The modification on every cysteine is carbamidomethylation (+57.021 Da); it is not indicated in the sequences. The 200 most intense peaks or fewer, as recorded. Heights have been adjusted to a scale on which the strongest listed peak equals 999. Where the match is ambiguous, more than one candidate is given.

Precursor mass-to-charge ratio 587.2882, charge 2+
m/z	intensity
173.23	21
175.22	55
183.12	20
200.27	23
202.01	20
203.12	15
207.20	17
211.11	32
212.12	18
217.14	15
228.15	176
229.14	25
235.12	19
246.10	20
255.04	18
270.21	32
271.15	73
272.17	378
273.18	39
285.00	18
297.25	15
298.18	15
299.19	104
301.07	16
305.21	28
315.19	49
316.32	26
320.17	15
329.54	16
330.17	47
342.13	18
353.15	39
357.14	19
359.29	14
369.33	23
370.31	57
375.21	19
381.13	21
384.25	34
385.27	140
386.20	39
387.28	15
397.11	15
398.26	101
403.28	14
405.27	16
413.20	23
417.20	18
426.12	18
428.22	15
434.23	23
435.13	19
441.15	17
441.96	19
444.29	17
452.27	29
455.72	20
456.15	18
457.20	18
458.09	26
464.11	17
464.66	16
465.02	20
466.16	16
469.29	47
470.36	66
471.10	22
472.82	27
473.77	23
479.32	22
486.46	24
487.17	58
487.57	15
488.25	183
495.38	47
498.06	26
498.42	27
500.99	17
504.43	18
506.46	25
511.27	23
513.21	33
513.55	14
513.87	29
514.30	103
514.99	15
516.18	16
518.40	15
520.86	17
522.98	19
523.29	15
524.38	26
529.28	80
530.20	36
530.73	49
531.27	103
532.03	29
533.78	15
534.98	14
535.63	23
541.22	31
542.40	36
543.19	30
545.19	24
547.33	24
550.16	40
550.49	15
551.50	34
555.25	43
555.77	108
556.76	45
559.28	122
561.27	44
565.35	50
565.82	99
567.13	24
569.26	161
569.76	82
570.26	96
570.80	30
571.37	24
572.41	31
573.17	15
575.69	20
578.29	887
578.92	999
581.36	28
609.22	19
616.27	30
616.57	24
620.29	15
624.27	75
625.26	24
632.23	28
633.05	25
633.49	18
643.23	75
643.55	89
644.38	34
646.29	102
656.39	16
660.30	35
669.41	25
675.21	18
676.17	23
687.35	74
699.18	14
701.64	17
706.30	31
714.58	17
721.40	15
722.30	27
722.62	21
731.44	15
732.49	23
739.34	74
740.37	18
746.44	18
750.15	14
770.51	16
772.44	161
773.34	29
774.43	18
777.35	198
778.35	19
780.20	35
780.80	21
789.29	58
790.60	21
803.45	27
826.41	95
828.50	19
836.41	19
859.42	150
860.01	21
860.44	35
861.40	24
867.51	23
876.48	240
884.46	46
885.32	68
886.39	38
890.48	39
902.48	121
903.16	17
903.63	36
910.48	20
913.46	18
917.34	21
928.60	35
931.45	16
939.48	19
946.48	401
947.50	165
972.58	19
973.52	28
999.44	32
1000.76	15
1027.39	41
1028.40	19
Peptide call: LNSSEEELPR
Confidence: 0.99
Modified residues: none; Monoisotopic mass: 1172.5673 Da; Precursor error: -4.7 ppm; Explained intensity: 33%; Bond coverage: 8 of 9; Species: Prymnesium parvum; Precursor neutral mass: 1172.562 Da
Fragment annotation: [(175.22, "y1"), (272.17, "y2"), (385.27, "y3"), (514.30, "y4"), (643.55, "y5"), (772.44, "y6"), (859.42, "y7"), (946.48, "y8"), (228.15, "b2"), (315.19, "b3"), (531.27, "b5"), (660.30, "b6"), (789.29, "b7"), (902.48, "b8"), (999.44, "b9"), (211.11, "b2-NH3"), (384.25, "b4-H2O"), (513.21, "b5-H2O"), (884.46, "b8-H2O"), (578.29, "precursor-H2O(2+)"), (386.20, "y3 isotope"), (644.38, "y5 isotope"), (773.34, "y6 isotope"), (947.50, "y8 isotope")]

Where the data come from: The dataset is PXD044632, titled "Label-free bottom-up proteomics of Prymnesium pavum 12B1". Origin (species): Prymnesium parvum. Bottom-up label-free proteomics of the haptophyte alga Prymnesium parvum strain 12B1, aimed at finding tryptic peptides that confirm expression of the putative giant PKZILLA polyketide synthase proteins. One cell pellet was digested and injected three times as technical replicates. Conditions of this sample: strain: 12B1; material: lyophilized cell pellet; extract: tryptic peptides (urea/SDS lysate). Proteolysis: trypsin. The instrument was Orbitrap Fusion, and the fragmentation method was CID. Fragment m/z values are accurate only to about 0.5.